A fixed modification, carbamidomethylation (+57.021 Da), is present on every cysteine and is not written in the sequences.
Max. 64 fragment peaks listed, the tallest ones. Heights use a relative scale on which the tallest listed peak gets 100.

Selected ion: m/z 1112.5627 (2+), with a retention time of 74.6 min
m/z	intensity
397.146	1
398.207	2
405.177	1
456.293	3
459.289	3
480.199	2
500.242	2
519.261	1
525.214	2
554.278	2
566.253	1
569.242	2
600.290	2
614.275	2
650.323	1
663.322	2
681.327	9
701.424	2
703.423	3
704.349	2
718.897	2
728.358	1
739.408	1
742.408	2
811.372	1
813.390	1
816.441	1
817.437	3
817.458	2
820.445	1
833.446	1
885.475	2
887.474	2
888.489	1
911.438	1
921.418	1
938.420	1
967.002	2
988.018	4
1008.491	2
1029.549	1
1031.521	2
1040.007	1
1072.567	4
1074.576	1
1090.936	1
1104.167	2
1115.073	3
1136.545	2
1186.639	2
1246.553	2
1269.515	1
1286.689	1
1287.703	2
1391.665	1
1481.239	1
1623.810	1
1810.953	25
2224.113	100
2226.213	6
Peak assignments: [(405.177, "int(SYPG)"), (459.289, "y5"), (663.322, "b6-H2O"), (681.327, "b6"), (701.424, "y7"), (816.441, "y8"), (820.445, "y16-NH3++"), (887.474, "y9"), (938.420, "b8"), (1072.567, "y11"), (1286.689, "y13"), (1391.665, "b13-NH3"), (1810.953, "y18"), (2224.113, "precursor")]
Candidate peptides:
* YSYPGIEQTLNAAN[+0.9840]LEAAVAK - 0.90
Elemental formula: C99H154N24O34
Calculated mass: 2223.1059 Da
Error: +2.2 ppm
Matched intensity: 65%
Bond coverage: 8 of 20
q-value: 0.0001
From protein: RagB/SusD domain protein (Fjoh_0404, A5FMX2)
Precursor neutral mass: 2223.111 Da
Residues the ladder does not order: Y1-Y3, P4-I6, E7-Q8, T9-L10, N11-A12, L15-E16, A17-K21

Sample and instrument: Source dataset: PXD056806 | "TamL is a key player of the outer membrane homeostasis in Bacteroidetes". Taxonomy: Flavobacterium johnsoniae. The study asks what the TamA-like lipoprotein TamL does in the Bacteroidota Flavobacterium johnsoniae, using an IPTG-controlled TamL depletion strain. Cells were grown with IPTG (TamL expressed) or without it (TamL depleted), and outer membrane fractions and outer membrane vesicles were compared by label-free proteomics, with lipidomics and pull-downs as further analyses. The sample: medium: CYE medium. Enzymatic digestion was performed using trypsin. Instrument of acquisition: timsTOF Pro.